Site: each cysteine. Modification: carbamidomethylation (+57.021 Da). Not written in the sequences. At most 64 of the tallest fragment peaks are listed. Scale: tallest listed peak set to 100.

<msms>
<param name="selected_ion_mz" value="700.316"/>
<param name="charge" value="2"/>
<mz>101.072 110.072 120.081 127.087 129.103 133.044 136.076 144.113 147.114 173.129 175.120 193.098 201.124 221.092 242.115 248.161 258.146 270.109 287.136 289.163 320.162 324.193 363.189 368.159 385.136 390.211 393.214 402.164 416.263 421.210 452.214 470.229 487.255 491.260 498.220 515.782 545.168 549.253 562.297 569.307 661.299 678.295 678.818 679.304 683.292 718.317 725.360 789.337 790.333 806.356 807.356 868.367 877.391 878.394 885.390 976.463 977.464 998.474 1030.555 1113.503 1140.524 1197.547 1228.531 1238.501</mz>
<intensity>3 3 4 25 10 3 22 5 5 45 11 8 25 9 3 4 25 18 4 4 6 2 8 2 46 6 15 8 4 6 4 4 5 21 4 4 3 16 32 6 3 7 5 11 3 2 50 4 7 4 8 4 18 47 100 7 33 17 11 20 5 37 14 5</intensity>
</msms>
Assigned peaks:
175.120: y1 +R
289.163: y2 +N
390.211: y3 +T
491.260: y4 +T
562.297: y5 +A
725.360: y6 +Y
885.390: y7 +C
998.474: y8 +I
1113.503: y9 +D
1228.531: y10 +D
287.136: b2 +K[+43.0058]D
402.164: b3 +D
868.367: y7-NH3
270.109: b2-NH3
385.136: b3-NH3
498.220: b4-NH3
144.113: a1
133.044: imm C(cam)
136.076: imm Y
What it could be:
* K[+43.0058]DDICYATTNR: 0.80
* [+43.0058]-KDDICYATTNR: 0.10
Same sequence; the site is what is uncertain.
Source protein: 4-hydroxy-3-methylbut-2-enyl diphosphate reductase (ispH, A0A7H8U993) | Protein positions: 193-203

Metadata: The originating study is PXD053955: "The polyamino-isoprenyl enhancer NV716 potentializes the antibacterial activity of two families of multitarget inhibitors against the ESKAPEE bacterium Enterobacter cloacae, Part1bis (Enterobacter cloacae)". The sample material stems from Enterobacter cloacae. Conditions of this sample: strain: ATCC 23355; material: cell lysate; extract: streptavidin enrichment of click-labelled proteins. Protein digestion was performed with trypsin. The mass spectrometer used for acquisition was Q Exactive Plus. Fragments with a clear isotope pattern were recalculated as singly charged ions.